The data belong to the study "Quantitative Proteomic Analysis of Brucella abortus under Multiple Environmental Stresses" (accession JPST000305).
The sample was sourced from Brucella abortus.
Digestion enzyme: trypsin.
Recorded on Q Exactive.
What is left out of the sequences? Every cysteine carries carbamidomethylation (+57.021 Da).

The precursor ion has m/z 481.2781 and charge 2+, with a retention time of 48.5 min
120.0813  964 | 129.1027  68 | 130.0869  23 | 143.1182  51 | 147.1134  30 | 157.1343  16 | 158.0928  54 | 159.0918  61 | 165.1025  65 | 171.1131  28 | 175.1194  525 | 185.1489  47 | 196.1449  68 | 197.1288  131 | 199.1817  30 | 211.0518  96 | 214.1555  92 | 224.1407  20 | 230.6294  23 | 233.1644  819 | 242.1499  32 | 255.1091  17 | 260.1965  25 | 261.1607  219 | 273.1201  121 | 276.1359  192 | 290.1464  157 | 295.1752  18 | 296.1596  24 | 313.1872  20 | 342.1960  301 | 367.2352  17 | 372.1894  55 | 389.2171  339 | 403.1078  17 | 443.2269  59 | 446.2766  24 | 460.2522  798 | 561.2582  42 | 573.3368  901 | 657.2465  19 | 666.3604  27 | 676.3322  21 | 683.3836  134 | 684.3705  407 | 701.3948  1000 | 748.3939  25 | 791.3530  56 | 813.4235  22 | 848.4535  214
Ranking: {"LFQIAVDR": "99%"}
Modifications: none | Elemental formula: C44H72N12O12 | Precursor mass error: +2.5 ppm | Intensity explained: 86% | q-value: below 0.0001 | Species: Brucella abortus | Precursor neutral mass: 960.542 Da | Residues the ladder does not order: L1-F2
Annotated peaks: [(120.0813, "imm. F"), (143.1182, "internal-AV-CO"), (158.0928, "y1-NH3"), (171.1131, "internal-AV"), (175.1194, "y1"), (214.1555, "internal-QI-CO"), (230.6294, "y4++"), (233.1644, "a2"), (242.1499, "internal-QI"), (261.1607, "b2"), (273.1201, "y2-NH3"), (276.1359, "internal-FQ"), (290.1464, "y2"), (313.1872, "internal-QIA"), (342.1960, "y6-H2O++"), (372.1894, "b3-NH3"), (389.2171, "b3"), (443.2269, "y4-NH3"), (460.2522, "y4"), (573.3368, "b5"), (683.3836, "y6-H2O"), (684.3705, "y6-NH3"), (701.3948, "y6")]